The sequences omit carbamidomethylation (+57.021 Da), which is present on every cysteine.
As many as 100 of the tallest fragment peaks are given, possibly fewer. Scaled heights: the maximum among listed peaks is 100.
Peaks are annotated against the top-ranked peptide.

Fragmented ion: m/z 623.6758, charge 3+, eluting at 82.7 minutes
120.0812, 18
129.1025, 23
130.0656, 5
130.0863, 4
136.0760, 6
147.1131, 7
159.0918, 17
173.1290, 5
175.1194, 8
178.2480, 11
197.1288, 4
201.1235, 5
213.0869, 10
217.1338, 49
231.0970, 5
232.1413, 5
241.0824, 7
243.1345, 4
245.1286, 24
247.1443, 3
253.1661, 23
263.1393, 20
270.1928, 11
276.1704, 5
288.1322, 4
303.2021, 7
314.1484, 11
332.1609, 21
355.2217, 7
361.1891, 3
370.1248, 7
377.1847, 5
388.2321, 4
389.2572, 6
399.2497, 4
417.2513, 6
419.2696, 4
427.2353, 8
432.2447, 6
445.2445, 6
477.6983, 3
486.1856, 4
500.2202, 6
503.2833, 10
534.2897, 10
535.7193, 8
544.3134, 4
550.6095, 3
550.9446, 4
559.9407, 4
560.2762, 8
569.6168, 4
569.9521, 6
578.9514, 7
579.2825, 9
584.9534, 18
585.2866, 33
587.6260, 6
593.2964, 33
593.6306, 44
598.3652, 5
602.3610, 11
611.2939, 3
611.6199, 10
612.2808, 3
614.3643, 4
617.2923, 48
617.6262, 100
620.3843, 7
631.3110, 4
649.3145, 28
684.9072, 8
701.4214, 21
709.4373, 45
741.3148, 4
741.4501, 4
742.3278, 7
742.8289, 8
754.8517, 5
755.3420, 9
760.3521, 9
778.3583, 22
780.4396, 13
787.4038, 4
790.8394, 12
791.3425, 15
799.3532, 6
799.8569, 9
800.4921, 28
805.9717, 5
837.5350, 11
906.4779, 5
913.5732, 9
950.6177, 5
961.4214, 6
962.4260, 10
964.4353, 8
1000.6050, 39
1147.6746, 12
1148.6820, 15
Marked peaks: 120.0812 Imm-F | 175.1194 y1 | 231.0970 a2 | 241.0824 b2-H2O | 355.2217 y6²⁺ | 370.1248 b3-H2O | 419.2696 y7²⁺ | 620.3843 y11²⁺ | 684.9072 y12²⁺ | 709.4373 y6 | 741.4501 y13²⁺ | 805.9717 y14²⁺ | 837.5350 y7 | 950.6177 y8
Potential peptides:
  EEELEAAFLKPPQIVR (prob. 90%)
Modified residues: none; Calculated monoisotopic mass: 1868.0044 Da; Bonds covered: 8 of 15; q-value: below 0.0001; Source protein: ABC transporter related protein (Moth_0707, Q2RKL4); Species: Moorella thermoacetica
Likely interfering peptide: FKLPNGFTWEDGSGSVK/3 at m/z 623.64, with 147.1131 y1 | 276.1704 b2 | 389.2572 b3 | 534.2897 y6 | 649.3145 y7 | 778.3583 y8 | 964.4353 y9

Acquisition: The sample material stems from Moorella thermoacetica ATCC 39073. Digestion protease: trypsin. Acquired on Orbitrap Fusion Lumos with HCD.